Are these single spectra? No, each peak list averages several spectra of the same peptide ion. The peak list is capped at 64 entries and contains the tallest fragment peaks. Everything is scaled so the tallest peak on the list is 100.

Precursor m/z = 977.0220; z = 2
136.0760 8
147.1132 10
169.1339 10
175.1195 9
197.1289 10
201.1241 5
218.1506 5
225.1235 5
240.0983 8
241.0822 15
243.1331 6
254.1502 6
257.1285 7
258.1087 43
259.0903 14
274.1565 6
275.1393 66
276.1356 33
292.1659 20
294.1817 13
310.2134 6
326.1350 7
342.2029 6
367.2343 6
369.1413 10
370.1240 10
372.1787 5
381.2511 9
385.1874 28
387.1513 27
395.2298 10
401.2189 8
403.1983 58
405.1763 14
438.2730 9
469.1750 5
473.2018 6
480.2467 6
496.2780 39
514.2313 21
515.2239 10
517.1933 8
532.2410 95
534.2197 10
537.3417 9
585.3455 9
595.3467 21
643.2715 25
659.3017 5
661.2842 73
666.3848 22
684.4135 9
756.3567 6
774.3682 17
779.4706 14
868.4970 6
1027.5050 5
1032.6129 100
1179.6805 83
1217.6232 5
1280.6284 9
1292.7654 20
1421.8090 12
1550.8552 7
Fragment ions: 147.1132 [y1]; 294.1817 [y2]; 395.2298 [y3]; 496.2780 [y4]; 595.3467 [y5]; 666.3848 [y6]; 779.4706 [y7]; 1032.6129 [y10]; 1179.6805 [y11]; 1292.7654 [y12]; 1421.8090 [y13]; 1550.8552 [y14]; 275.1393 [b2]; 403.1983 [b3]; 532.2410 [b4]; 661.2842 [b5]; 774.3682 [b6]; 257.1285 [b2-H2O]; 385.1874 [b3-H2O]; 514.2313 [b4-H2O]; 643.2715 [b5-H2O]; 756.3567 [b6-H2O]; 169.1339 [int. PV-CO]; 197.1289 [int. PV]; 201.1241 [int. VT]; 225.1235 [int. EI-H2O]; 240.0983 [int. QE-H2O]; 241.0822 [int. EE-H2O]; 243.1331 [int. EI]; 254.1502 [int. GPV]; 258.1087 [int. QE]; 259.0903 [int. EE]; 276.1356 [int. FQ]; 310.2134 [int. PVL]; 367.2343 [int. GPVL]; 369.1413 [int. QEE-H2O]; 372.1787 [int. EEI]; 381.2511 [int. PVLA]; 387.1513 [int. QEE]; 401.2189 [int. FGPV]; 405.1763 [int. FQE]; 534.2197 [int. FQEE]
Sequence: [Formyl]-VFQEEIFGPVLAVTTFK [0.99]
Mods: formylation on the N-terminus; Calculated mass: 1952.0295 Da; Explained intensity: 85%; Bond coverage: 13 of 16; Organism: Escherichia coli

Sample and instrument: The sample was sourced from Escherichia coli. Spectra were acquired by HCD fragmentation.